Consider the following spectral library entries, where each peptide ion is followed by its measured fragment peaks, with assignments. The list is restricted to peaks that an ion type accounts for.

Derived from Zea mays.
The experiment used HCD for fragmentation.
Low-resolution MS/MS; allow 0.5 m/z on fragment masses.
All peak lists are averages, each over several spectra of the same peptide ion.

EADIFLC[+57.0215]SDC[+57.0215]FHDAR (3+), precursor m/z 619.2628
173.2   31 (a(2))
175.1   25 (y(1))
183.2   33 (b(2)-H2O)
201.2   39 (b(2))
215.2   8 (b(4)^2+)
229.2   18 (y(2)-NH3)
246.2   100 (y(2))
298.2   39 (b(3)-H2O)
316.2   22 (b(3))
361.2   31 (y(3))
401.3   11 (a(4))
403.3   20 (y(6)^2+)
411.2   25 (b(4)-H2O)
412.3   8 (b(4)-H2O iso1)
460.9   8 (y(7)^2+)
498.4   32 (y(4))
499.3   11 (y(4) iso1)
504.4   26 (y(8)^2+)
558.3   10 (b(5)-H2O)
584.4   95 (y(9)^2+)
641.0   43 (y(10)^2+)
645.4   22 (y(5))
646.5   10 (y(5) iso1)
714.5   32 (y(11)^2+)
805.5   45 (y(6))
806.5   14 (y(6) iso1)
920.5   33 (y(7))
921.4   15 (y(7) iso1)
1007.5   75 (y(8))
1008.5   32 (y(8) iso1)
1167.5   64 (y(9))
1168.5   27 (y(9) iso1)
1280.6   11 (y(10))
Certainty: 0.99

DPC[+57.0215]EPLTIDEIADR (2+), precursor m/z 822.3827
157.2   6 (y(1)-H2O)
175.2   19 (y(1))
185.2   12 (a(2))
195.1   4 (b(2)-H2O)
213.1   6 (b(2))
290.2   10 (y(2))
355.2   8 (b(3)-H2O)
373.2   24 (b(3))
474.3   9 (y(4))
502.2   19 (b(4))
585.5   4 (y(5)-H2O)
603.4   12 (y(5))
604.4   4 (y(5) iso1)
712.5   4 (b(6))
718.4   12 (y(6))
719.5   5 (y(6) iso1)
831.6   9 (y(7))
932.5   20 (y(8))
933.7   6 (y(8) iso1)
1045.6   6 (y(9))
1125.7   4 (y(10)-NH3)
1142.7   100 (y(10))
1143.7   39 (y(10) iso1)
1271.8   10 (y(11))
1272.8   7 (y(11) iso1)
Certainty: 0.99

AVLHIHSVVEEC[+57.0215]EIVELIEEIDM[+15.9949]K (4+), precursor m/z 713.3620
409.2   15 (y(3))
651.4   12 (y(5))
752.7   100 (b(13)^2+)
809.2   44 (b(14)^2+)
829.5   13 (a(8))
839.6   6 (b(8)-H2O)
858.7   31 (b(15)^2+)
893.5   18 (y(7))
894.5   11 (y(7) iso1)
923.3   24 (b(16)^2+)
956.7   17 (b(9))
957.7   9 (b(9) iso1)
1006.6   8 (y(8))
1085.7   10 (b(10))
1086.7   6 (b(10) iso1)
1135.6   7 (y(9))
1214.7   10 (b(11))
1234.8   4 (y(10))
1235.8   3 (y(10) iso1)
Certainty: 0.99